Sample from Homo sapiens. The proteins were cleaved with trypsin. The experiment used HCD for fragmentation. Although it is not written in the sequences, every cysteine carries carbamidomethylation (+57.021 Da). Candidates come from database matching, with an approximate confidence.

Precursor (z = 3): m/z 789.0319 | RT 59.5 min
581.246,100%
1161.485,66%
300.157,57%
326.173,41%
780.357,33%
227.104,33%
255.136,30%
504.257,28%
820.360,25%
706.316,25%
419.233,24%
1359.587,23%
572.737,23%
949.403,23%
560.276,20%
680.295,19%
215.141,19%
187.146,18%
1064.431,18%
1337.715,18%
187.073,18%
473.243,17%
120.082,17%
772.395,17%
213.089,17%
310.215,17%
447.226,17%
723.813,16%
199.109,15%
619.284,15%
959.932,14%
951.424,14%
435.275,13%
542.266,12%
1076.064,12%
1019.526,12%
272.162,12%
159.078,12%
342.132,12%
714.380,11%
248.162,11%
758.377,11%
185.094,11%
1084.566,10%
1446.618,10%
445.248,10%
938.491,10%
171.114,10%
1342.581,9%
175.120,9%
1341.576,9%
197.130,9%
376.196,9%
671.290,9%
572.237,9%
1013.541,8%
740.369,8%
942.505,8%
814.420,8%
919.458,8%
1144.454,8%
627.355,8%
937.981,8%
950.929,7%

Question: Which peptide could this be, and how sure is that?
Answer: N(+0.98)ALFPEVFSPTPDENSDQNSR (confident)

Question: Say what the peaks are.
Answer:
175.120  y(1)
376.196  y(3)
504.257  y(4)
619.284  y(5)
706.316  y(6)
820.360  y(7)
949.403  y(8)
1064.431  y(9)
1161.485  y(10)
581.246  y(10)++
1359.587  y(12)
680.295  y(12)++
1446.618  y(13)
723.813  y(13)++
959.932  y(17)++
187.073  b(2)
300.157  b(3)
447.226  b(4)
772.395  b(7)
919.458  b(8)
1144.454  y(10)-NH3
572.237  y(10)-H2O++
572.737  y(10)-NH3++
1341.576  y(12)-H2O
671.290  y(12)-H2O++
950.929  y(17)-H2O++
951.424  y(17)-NH3++
159.078  a(2)
272.162  a(3)
419.233  a(4)
171.114  int PT-CO
185.094  int SP
199.109  int PT
213.089  int PD
227.104  int PE
326.173  int PEV
342.132  int PDE
473.243  int FPEV
560.276  int PEVFS
120.082  Imm-F
1342.581  y(12)-H2O isotope

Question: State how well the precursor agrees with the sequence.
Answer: A theoretical m/z of 789.0241 puts the error at +9.8 ppm.

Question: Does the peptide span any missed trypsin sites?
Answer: There are none.